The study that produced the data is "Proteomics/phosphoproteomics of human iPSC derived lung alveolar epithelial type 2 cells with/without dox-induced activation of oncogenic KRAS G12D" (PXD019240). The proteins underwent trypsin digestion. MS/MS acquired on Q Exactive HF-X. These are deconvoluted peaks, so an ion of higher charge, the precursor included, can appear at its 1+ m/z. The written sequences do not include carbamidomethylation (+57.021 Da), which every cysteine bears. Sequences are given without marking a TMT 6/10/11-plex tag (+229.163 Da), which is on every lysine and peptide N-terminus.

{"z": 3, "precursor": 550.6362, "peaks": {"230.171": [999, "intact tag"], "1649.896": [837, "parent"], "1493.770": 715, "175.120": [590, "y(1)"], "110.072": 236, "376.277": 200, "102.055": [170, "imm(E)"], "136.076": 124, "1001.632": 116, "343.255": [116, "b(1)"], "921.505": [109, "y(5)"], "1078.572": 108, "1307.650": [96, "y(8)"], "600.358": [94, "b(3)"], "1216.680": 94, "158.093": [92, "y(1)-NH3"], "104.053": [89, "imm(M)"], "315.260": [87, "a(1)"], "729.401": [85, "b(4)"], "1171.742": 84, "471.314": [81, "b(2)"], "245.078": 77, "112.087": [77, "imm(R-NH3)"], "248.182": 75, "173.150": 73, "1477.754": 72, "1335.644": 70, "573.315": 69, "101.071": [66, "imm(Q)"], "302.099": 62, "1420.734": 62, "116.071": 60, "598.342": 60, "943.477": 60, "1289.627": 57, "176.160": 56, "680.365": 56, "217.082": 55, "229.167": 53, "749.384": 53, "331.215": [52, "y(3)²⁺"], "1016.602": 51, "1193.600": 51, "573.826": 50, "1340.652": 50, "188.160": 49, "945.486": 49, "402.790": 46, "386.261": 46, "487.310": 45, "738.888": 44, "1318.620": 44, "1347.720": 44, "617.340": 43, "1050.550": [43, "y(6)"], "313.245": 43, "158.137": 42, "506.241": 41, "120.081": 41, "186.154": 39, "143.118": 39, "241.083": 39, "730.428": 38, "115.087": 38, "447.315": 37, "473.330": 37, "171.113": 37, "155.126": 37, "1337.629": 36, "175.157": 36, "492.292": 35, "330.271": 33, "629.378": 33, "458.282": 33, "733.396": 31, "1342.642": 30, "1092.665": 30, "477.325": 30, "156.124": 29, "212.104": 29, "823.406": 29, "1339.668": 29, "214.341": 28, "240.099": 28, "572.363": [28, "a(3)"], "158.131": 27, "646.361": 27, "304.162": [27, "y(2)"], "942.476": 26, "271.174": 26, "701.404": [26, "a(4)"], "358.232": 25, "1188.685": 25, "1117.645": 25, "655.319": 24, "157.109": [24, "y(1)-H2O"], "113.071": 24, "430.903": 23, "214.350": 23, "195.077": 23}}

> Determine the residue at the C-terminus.
R, arginine.

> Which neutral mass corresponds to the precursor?
1648.887 Da, which is the difference m/z − 1.00728 multiplied by 3.

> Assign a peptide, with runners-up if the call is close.
IQEEMEKER
ID confidence: high
Other contenders: none close

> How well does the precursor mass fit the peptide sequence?
Error +0.5 ppm vs. calculated m/z 550.6359.

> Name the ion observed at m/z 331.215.
That's y(3)²⁺ at m/z 331.215, in other words the last 3 residues (KER), charge 2+.